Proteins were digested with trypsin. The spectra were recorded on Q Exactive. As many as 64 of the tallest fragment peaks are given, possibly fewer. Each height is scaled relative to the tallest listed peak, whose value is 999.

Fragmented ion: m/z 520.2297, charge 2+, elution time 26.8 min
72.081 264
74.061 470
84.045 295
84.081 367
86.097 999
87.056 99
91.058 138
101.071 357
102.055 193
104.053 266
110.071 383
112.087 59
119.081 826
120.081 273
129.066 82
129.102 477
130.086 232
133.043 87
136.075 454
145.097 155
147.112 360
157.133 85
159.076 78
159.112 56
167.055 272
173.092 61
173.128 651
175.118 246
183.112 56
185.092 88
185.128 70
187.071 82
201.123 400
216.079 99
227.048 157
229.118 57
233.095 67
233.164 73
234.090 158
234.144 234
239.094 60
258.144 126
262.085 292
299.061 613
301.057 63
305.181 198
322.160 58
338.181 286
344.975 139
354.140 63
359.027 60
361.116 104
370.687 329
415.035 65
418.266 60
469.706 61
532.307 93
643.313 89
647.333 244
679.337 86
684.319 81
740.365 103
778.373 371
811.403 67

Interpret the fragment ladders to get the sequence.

The precursor's neutral mass is 1038.445 Da, given m/z 520.2297 and charge 2+.

y series | from C-terminus | start H2O + H+ (19.018):
y1 147.112: +128.094 = K
y2 234.144: +87.032 = S
y3 305.181: +71.037 = A
y4 418.266: +113.085 = L/I
y5 532.307: +114.041 = N
y6 647.333: +115.026 = D
y7 778.373: +131.040 = M
Step from the last y ion to MH+: 261.08 = a gap that could be C(+57.02) + T, or M(+15.99) + N

Combined: <gap 261.08>MDNLASK. These steps give only the mass of each gap. L is written for L/I.

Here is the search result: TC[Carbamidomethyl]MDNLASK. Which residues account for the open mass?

261.08: TC[Carbamidomethyl], 261.078 by calculation
Its calculated mass is 1038.447 Da, and the precursor gives 1038.445.

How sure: almost certain
Peak labels: 74.061 -> a1, 84.081 -> immonium K-NH3, 86.097 -> immonium L/I, 87.056 -> immonium N, 104.053 -> immonium M, 129.102 -> y1-H2O, 130.086 -> y1-NH3, 133.043 -> immonium C(cam), 147.112 -> y1, 201.123 -> y4-NH3(2+), 234.090 -> a2, 234.144 -> y2, 258.144 -> y5-NH3(2+), 262.085 -> b2, 305.181 -> y3, 361.116 -> int. MDN, 418.266 -> y4, 469.706 -> y8(2+), 532.307 -> y5, 647.333 -> y6, 778.373 -> y7